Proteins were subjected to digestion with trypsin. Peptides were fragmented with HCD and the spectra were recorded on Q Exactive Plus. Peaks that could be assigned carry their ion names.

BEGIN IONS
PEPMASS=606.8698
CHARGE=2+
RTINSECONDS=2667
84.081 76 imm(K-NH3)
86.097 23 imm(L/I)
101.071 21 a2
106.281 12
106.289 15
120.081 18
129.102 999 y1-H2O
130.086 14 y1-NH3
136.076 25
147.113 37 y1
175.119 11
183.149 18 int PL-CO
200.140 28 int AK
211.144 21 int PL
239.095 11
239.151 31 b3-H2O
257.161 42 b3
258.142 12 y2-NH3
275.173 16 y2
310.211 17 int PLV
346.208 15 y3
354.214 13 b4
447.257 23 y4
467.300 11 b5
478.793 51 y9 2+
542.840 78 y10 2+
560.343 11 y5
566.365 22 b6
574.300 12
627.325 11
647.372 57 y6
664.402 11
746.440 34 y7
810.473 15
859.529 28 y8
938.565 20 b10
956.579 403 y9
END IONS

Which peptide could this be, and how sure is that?
#1 GAKPLVSLTAQK - 99%

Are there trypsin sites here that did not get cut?
None were missed.

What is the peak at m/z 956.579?
The ion y9 accounts for m/z 956.579: the last 9 residues (PLVSLTAQK), charge 1+.

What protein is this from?
Small ribosomal subunit protein eS4 (WBGene00272273, A0A2A6B4I6, Pristionchus pacificus), residues 231 to 242.

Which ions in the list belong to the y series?
y1, y2, y3, y4, y5, y6, y7, y8, y9 and y10.